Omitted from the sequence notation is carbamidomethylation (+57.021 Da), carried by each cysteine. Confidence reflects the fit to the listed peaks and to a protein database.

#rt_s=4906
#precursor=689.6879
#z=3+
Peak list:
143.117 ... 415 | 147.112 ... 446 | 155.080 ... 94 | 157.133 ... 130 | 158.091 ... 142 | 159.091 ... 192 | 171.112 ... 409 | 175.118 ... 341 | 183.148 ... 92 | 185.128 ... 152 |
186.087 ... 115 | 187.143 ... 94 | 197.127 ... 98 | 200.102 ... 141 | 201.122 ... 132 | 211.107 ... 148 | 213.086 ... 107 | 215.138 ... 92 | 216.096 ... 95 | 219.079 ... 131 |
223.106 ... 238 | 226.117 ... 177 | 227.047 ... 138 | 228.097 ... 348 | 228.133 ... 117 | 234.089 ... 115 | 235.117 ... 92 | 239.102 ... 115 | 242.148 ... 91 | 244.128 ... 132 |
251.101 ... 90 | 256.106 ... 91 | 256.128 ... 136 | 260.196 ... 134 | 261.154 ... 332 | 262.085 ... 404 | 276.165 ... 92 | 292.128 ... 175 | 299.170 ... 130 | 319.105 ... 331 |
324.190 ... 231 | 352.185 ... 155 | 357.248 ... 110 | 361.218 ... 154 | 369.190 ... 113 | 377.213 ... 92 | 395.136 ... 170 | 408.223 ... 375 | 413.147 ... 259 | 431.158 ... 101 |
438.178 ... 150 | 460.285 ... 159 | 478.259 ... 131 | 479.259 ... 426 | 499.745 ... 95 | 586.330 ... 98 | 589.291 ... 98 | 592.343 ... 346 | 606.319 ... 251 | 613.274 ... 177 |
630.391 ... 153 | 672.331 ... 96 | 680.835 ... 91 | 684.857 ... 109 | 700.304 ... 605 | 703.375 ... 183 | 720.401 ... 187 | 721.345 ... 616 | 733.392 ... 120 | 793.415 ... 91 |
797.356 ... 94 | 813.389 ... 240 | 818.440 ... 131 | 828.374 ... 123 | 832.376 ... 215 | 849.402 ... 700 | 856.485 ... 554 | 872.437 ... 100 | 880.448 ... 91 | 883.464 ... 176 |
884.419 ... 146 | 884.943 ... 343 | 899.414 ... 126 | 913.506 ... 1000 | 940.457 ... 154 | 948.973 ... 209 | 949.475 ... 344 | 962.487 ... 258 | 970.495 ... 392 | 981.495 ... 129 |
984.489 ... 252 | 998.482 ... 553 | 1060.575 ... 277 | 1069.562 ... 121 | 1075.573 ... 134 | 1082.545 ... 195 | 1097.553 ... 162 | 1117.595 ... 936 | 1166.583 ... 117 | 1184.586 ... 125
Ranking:
- VAQGVREEEVSYQLAFNK (confidence 99%)
Elemental formula: C91H143N25O30
Theoretical neutral mass: 2066.0433 Da
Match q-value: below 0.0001
Protein match: Exocyst complex component 1 (EXOC1, A0A671TT04)
Taxon: Sparus aurata
Neutral mass: 2066.042 Da
Residues whose order the peaks leave open: G4-E9
Peak assignments:
143.117: a2
147.112: y1
171.112: b2
244.128: y2-NH3
261.154: y2
299.170: b3
408.223: y3
479.259: y4
499.745: b9++
592.343: y5
703.375: y6-NH3
720.401: y6
883.464: y7
884.943: y15++
940.457: y16-NH3++
948.973: y16++
949.475: y16++ 13C
970.495: y8
984.489: y17++
998.482: b9
1069.562: y9
1097.553: b10
1166.583: b11-H2O
1184.586: b11

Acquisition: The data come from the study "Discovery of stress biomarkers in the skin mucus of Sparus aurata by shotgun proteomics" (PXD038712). This sample is of Sparus aurata origin. Conditions of this sample: material: skin mucus; treatment: hypoxia. Digested with trypsin. Measured on Q Exactive.